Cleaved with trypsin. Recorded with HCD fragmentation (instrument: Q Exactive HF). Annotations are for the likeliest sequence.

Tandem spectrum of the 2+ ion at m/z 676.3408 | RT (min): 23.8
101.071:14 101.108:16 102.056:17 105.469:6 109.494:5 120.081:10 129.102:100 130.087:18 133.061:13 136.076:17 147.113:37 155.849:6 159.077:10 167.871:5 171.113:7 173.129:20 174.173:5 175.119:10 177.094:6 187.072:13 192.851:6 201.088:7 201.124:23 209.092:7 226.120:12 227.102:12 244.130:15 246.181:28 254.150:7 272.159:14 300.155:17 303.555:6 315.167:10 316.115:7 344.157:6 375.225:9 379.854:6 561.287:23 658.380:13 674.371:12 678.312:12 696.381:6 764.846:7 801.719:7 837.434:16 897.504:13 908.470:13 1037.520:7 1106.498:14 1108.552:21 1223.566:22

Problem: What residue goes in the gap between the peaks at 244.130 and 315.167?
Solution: Here the gap is 71.037, a match for alanine (A) with its residue mass of 71.037.

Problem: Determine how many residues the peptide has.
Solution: 12 residues.

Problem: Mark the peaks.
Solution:
y(1)	147.113
y(2)	246.181
y(3)	375.225
y(5)	561.287
y(6)	674.371
y(7)	837.434
y(8)	908.470
y(9)	1037.520
y(10)	1108.552
y(11)	1223.566
b(2)	244.130
b(3)	315.167
b(6)	678.312
b(10)	1106.498
y(1)-H2O	129.102
y(1)-NH3	130.087
b(2)-H2O	226.120
b(2)-NH3	227.102
a(1)	101.108
int. DA-CO	159.077
int. LG	171.113
int. DA	187.072
int. AE	201.088
int. LGE	300.155
int. DAE	316.115
E immonium	102.056
Y immonium	136.076

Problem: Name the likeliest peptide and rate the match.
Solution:
- KDAEAYLGEEVK: almost certain, 99%

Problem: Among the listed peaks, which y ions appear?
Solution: y1, y2, y3, y5, y6, y7, y8, y9, y10 and y11.